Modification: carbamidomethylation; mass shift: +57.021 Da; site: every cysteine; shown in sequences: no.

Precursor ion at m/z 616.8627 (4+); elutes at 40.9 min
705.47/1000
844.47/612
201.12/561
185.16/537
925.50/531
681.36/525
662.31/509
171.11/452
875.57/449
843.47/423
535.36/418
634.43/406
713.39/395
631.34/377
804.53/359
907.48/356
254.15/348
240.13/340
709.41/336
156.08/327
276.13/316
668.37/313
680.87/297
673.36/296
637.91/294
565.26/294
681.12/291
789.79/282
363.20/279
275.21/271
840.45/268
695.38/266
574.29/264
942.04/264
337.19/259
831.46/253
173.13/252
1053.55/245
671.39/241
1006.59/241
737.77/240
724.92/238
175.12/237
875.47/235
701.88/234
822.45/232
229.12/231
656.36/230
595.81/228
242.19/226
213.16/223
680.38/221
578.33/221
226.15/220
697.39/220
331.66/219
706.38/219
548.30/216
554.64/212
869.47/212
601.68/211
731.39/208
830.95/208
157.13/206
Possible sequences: {"PGVTVKDIDQHAVTKAVAVFLKK": 0.99}
Chemical formula: C113H190N30O31; Matched intensity: 38%; Cleavages seen: 16 of 22; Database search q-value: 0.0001; Protein match: Small ribosomal subunit protein eS19A (RpS19a, P39018); Location: 2-24; Taxon: Drosophila melanogaster; Neutral mass: 2463.422 Da
Assignments: y2 (275.21); y4 (535.36); y5 (634.43); y6 (705.47); y7 (804.53); y8 (875.57); y12++ (637.91); y17++ (942.04); y20+++ (737.77); y22+++ (789.79); b3 (254.15); b7 (697.39); b9 (925.50); b10 (1053.55); b11++ (595.81); b12++ (631.34); b13++ (680.87); b14++ (731.39); b16++ (830.95); b4-H2O (337.19); b16-NH3++ (822.45); a3 (226.15); b16++ iso1 (831.46)

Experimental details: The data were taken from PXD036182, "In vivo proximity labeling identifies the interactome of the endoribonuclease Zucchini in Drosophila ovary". The origin of the sample is Drosophila melanogaster. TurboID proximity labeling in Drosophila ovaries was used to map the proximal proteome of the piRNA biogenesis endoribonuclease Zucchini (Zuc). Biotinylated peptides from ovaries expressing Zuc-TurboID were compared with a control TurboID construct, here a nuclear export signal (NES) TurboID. Sample conditions: material: ovary; genotype: transgenic Zucchini-TurboID; treatment: bait: Zucchini-TurboID; extract: streptavidin-enriched biotinylated peptides. The sample was digested using trypsin. Spectra were recorded on Orbitrap Eclipse using HCD fragmentation.